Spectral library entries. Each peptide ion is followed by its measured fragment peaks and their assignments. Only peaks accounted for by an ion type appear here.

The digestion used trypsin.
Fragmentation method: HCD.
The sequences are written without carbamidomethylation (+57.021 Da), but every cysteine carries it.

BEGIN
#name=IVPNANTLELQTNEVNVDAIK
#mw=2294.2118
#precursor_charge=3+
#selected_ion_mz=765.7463
|mz|RelativeIntensity|Ion|
|---:|---:|---:|
|101.071|19|Q immonium|
|129.102|24|y1-H2O|
|130.086|16|y1-NH3|
|147.113|41|y1|
|185.165|100|a2|
|213.160|45|b2|
|283.142|22|internal PNA|
|331.235|24|y3|
|397.184|20|internal PNAN|
|446.263|32|y4|
|498.233|21|internal PNANT|
|611.315|22|internal PNANTL|
|659.371|52|y6|
|758.440|50|y7|
|887.478|24|y8|
|1001.528|37|y9|
|1085.545|19|y10-NH3|
|1102.576|69|y10|
|1213.615|19|y11-NH3|
|1230.632|17|y11|
END
Certainty: 0.99

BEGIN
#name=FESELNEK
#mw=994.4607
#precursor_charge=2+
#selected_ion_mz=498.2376
|mz|RelativeIntensity|Ion|
|---:|---:|---:|
|102.055|5|E immonium|
|120.081|100|F immonium|
|129.102|5|y1-H2O|
|130.086|3|y1-NH3|
|147.113|5|y1|
|189.087|1|internal ES-CO|
|217.082|6|internal ES|
|228.134|3|internal LN|
|244.092|3|internal NE|
|249.123|46|a2|
|258.145|4|y2-H2O|
|276.154|5|y2|
|277.118|13|b2|
|330.165|2|internal SEL|
|357.178|2|internal ELN|
|373.171|6|y3-NH3|
|390.198|10|y3|
|444.207|3|internal SELN|
|486.255|2|y4-NH3|
|503.281|12|y4|
|614.313|1|y5-H2O|
|632.325|4|y5|
|701.344|3|y6-H2O|
|702.331|2|y6-NH3|
|719.356|47|y6|
|830.388|7|y7-H2O|
|848.399|12|y7|
END
Certainty: 0.99